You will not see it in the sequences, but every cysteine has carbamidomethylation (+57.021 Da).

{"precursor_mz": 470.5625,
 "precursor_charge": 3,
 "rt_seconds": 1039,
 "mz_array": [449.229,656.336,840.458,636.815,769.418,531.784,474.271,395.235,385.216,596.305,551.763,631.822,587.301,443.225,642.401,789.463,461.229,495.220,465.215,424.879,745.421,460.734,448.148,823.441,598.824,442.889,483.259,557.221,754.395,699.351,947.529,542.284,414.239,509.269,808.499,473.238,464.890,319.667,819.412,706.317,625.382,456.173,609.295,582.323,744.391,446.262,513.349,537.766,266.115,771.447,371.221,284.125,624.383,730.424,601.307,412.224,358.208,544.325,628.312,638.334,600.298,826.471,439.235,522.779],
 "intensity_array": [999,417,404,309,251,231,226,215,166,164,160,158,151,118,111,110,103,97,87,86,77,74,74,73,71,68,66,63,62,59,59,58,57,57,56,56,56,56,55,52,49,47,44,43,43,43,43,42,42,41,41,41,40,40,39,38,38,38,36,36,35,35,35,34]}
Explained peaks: b3-CH4SO 284.125; y6++ 395.235; prec-CH4SO+++ 449.229; b5-CH4SO 456.173; prec-NH3+++ 464.890; y8++ 474.271; y4 513.349; y9-H2O++ 522.779; y9++ 531.784; b6-CH4SO 557.221; y10-H2O++ 587.301; y10++ 596.305; y5-H2O 624.383; y11++ 631.822; y5 642.401; y6-H2O 771.447; y6 789.463; y8 947.529
Best hit: M[Oxidation]AEDGTFERLPK (99%)
Molecular formula: C60H96N16O21S
Monoisotopic mass: 1408.6657 Da
Precursor mass error: +0.0 ppm
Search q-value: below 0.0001
Measured neutral mass: 1408.666 Da
Order not shown by the fragments: G5-T6, R9-K12

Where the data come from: Material from Myxococcus xanthus DK 1622 was analysed. Sample details: strain: DK1622 background; material: cells. Protein cleavage by trypsin. Fragmentation: HCD; instrument: Orbitrap Exploris 480.